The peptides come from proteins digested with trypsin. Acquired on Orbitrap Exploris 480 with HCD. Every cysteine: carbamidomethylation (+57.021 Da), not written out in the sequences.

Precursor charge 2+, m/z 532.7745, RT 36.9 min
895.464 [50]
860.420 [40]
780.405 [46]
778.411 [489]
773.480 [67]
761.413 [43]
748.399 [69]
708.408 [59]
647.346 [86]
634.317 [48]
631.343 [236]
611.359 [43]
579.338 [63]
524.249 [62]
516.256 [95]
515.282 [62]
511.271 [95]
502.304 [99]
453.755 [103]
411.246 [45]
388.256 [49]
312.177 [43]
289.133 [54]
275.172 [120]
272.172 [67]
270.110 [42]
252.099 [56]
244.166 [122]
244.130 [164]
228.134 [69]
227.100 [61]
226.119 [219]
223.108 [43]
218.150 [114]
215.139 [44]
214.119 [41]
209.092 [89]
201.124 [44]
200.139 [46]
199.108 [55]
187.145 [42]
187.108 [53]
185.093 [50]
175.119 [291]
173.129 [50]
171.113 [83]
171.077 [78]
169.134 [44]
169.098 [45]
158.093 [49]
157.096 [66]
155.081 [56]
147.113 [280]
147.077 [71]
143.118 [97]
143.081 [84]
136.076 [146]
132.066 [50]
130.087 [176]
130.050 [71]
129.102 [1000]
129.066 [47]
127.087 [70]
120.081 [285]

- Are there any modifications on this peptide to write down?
  Yes, the peptide carries carbamylation on the N-terminus.

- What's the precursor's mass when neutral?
  In daltons, 1063.534, from (m/z − 1.00728) × 2.

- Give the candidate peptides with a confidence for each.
    [Carbamyl]-DKFENLGAK [probable]

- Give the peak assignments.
  129.10 y1-H2O | 778.41 y7 | 120.08 imm(F) | 147.11 y1 | 631.34 y6 | 130.09 y1-NH3 | 275.17 y3 | 218.15 y2 | 453.76 y8++ | 502.30 y5 | 388.26 y4 | 200.14 y2-H2O | 201.12 y2-NH3 | 270.11 b2-NH3

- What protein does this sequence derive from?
  Chaperonin (HSP60, A0ABP0BD99, Sporothrix eucalyptigena), residues 97 to 105; it is shared, with other genes numbering 1.

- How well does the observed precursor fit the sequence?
  We calculate m/z 532.7722, so the error is +4.3 ppm.

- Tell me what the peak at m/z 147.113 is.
  Peak at m/z 147.113, assigned y1: the last residue (K), charge 1+.